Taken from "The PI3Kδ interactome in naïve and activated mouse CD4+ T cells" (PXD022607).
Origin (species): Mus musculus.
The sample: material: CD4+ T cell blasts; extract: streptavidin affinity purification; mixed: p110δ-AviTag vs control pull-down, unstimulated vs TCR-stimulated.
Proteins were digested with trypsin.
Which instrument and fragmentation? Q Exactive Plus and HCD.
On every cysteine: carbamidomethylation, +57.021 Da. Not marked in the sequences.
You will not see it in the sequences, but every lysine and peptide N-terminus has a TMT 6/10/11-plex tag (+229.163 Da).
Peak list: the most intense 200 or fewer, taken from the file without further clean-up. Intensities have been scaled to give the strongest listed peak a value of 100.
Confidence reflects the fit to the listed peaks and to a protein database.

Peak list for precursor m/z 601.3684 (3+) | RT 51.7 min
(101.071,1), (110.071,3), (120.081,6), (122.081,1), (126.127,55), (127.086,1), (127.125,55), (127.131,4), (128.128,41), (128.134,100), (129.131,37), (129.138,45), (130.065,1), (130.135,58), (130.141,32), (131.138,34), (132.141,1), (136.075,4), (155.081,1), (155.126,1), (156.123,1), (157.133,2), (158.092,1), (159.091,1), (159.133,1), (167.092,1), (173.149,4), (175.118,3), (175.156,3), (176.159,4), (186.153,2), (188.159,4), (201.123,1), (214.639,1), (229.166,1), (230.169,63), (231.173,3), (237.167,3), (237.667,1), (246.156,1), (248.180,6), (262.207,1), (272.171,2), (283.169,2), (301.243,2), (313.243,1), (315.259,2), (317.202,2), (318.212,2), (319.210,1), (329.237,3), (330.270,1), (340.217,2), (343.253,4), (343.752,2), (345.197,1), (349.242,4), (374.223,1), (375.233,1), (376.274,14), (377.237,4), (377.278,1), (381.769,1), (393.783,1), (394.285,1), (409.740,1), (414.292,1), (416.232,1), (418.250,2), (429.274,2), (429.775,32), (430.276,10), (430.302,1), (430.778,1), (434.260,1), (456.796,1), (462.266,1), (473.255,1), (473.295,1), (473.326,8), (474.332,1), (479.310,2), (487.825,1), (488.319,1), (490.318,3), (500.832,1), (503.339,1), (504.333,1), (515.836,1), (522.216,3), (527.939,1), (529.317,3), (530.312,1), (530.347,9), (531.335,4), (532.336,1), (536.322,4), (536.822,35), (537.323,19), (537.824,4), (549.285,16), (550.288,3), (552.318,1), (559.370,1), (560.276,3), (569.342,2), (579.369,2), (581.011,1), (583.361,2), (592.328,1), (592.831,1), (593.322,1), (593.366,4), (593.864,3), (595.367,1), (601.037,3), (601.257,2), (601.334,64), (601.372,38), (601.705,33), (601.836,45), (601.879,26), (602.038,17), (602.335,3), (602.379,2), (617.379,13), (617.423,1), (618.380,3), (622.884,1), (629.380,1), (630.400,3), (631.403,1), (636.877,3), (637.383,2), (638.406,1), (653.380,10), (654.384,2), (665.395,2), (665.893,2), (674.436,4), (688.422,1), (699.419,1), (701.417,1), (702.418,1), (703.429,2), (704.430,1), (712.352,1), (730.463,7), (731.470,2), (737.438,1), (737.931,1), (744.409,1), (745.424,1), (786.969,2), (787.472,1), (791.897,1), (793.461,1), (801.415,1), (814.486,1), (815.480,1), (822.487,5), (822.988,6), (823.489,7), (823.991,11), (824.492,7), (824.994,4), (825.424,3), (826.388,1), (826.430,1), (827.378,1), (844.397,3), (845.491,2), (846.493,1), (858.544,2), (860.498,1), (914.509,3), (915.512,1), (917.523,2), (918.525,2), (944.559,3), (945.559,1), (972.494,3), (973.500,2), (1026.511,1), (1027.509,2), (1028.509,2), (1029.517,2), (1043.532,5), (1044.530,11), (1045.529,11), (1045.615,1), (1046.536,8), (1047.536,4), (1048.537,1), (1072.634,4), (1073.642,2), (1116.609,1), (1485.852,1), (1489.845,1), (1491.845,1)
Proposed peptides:
* VKGDVDISGPK (secure)
Modifications: only the fixed ones
Elemental formula: C72[13C]12H143N16[15N]3O23
Error: -4.7 ppm
Matched intensity: 65%
Backbone bonds with an ion: 9 of 10
Protein: AHNAK nucleoprotein (Ahnak, E9Q616)
Taxon: Mus musculus
Order not fixed by the main ion series: G3-D4
Peak assignments: 128.134 tag reporter, 230.169 intact tag, 130.135 tag reporter, 127.125 tag reporter, 126.127 tag reporter, 129.138 tag reporter, 128.128 tag reporter, 601.372 parent 3+, 129.131 tag reporter, 536.822 b6 2+, 131.138 tag reporter, 601.705 parent 3+ M+1, 130.141 tag reporter, 429.775 b4 2+, 537.323 b6 2+ M+1, 602.038 parent 3+ M+2, 376.274 y1, 617.379 y4, 430.276 b4 2+ M+1, 530.347 y3, 473.326 y2, 730.463 y5, 127.131 tag reporter, 593.366 b7 2+, 537.824 b6 2+ M+2, 1072.634 b6, 231.173 intact tag M+1, 329.237 b1, 944.559 y7, 636.877 b8 2+, 618.380 y4 M+1, 593.864 b7 2+ M+1, 237.167 y2 2+, 731.470 y5 M+1, 301.243 a1, 1073.642 b6 M+1, 637.383 b8 2+ M+1, 858.544 b4, 479.310 b5 2+, 845.491 y6, 665.893 b9 2+ M+1, 665.395 b9 2+, 377.278 y1 M+1, 530.312 int(KGD), 474.332 y2 M+1, 430.778 b4 2+ M+2, 1116.609 y9, 737.438 y10 2+, 945.559 y7 M+1, 846.493 y6 M+1, 132.141 tag reporter M+1, 629.380 int(KGDV), 595.367 parent-H2O 3+, 237.667 y2 2+ M+1